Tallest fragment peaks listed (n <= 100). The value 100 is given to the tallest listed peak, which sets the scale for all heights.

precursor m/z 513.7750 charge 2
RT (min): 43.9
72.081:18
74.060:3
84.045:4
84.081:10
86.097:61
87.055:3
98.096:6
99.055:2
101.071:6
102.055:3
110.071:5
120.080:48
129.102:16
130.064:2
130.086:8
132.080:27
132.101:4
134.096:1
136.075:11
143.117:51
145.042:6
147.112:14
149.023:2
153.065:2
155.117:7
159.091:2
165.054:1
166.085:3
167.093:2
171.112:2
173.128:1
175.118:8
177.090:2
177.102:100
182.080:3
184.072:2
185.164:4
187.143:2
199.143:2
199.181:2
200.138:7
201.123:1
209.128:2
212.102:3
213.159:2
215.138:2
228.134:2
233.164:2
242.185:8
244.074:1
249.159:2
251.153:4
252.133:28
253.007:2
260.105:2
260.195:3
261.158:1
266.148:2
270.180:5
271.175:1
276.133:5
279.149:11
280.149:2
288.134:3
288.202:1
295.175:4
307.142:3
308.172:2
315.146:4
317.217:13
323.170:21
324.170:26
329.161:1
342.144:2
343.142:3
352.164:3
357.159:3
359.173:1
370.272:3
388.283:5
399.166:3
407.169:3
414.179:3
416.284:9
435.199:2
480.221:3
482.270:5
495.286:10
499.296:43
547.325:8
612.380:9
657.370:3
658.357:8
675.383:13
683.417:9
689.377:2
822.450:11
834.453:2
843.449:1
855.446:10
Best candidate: [Carbamidomethyl]-FFQMVGLK
Est. probability: 70%
Could also be: none
Observed mass: 1025.535 Da
Labelled peaks:
* 177.102 = a1+
* 86.097 = imm(L/I)
* 143.117 = internal-GL-CO
* 120.080 = imm(F)
* 324.170 = a2+
* 72.081 = imm(V)
* 129.102 = y1-H2O+
* 147.112 = y1+
* 675.383 = y6+
* 317.217 = y3+
* 822.450 = y7+
* 84.081 = imm(K-NH3)
* 416.284 = y4+
* 547.325 = y5+
* 242.185 = y2-H2O+
* 658.357 = y6-NH3+
* 130.086 = y1-NH3+
* 101.071 = imm(Q)
* 276.133 = internal-FQ
* 270.180 = internal-VGL
* 84.045 = imm(Q-NH3)
* 260.195 = y2+
* 480.221 = b3+
* 352.164 = b2+
* 288.134 = internal-MVG
* 260.105 = internal-QM
* 171.112 = internal-GL
* 359.173 = internal-QMV

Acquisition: Sample conditions: material: liver. The sample was digested using trypsin. Spectra were acquired by HCD fragmentation.